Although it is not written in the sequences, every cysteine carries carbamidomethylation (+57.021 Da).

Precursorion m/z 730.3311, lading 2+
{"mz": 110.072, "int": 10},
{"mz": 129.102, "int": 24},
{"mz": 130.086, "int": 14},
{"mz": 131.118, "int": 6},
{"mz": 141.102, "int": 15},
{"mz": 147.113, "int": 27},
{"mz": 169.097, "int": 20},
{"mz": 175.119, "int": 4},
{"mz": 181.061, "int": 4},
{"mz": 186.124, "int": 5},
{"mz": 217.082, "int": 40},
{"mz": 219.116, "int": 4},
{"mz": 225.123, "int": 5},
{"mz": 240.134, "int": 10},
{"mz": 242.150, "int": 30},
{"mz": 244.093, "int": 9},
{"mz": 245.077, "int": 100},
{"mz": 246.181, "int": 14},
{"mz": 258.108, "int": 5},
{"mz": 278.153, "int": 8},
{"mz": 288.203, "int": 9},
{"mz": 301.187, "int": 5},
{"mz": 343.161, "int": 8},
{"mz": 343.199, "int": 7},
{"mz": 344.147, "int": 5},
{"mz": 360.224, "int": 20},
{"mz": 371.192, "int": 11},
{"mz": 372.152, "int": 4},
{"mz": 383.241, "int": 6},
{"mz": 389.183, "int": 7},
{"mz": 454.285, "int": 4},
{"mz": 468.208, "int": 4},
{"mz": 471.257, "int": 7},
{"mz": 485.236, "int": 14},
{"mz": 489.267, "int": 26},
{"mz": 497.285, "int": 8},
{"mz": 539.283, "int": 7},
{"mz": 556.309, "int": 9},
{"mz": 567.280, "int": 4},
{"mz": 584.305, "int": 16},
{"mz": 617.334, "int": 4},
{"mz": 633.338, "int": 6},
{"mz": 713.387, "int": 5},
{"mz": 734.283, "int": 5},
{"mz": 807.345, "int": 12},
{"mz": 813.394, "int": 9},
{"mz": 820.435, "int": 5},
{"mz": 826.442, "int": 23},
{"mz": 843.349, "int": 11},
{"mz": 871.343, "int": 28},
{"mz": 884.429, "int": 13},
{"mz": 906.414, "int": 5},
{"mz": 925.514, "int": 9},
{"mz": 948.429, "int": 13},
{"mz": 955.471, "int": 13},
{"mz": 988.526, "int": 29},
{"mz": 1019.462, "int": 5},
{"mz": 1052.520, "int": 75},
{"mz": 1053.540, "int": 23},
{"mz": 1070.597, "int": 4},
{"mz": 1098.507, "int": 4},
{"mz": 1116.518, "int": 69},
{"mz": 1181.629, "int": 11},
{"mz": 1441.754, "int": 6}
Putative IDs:
  DEVPAAM[Oxidation]M[Oxidation]EAHVK (prob. 0.99)
Modifications: oxidation on M7 and oxidation on M8; Mass error: -0.4 ppm; Bonds covered: 7 of 12
Fragment annotation: 110.07 imm H, 129.10 y1-H2O, 130.09 y1-NH3, 147.11 y1, 217.08 a2, 240.13 internal-PAA, 245.08 b2, 246.18 y2, 344.15 b3, 383.24 y3, 813.39 y7-CH4SO, 884.43 y8-CH4SO, 948.43 y8, 955.47 y9-CH4SO, 1019.46 y9, 1052.52 y10-CH4SO, 1098.51 y10-H2O, 1116.52 y10

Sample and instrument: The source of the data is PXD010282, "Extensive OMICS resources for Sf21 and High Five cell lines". The study covers Spodoptera frugiperda and Trichoplusia ni. Proteogenomic resource study building genome assemblies and gene predictions for the insect cell lines Sf21 (Spodoptera frugiperda) and High Five (Trichoplusia ni). Deep proteomes of each cell line were acquired to validate predicted genes; there is no experimental treatment. Recorded for this sample: strain: Sf21; material: cells; extract: tryptic peptides, high pH reversed-phase prefractionated; method: MaxQuant Andromeda peak list, HCD FTMS. The peptides come from proteins digested with trypsin. Note that fragments of known charge are reported as if singly charged.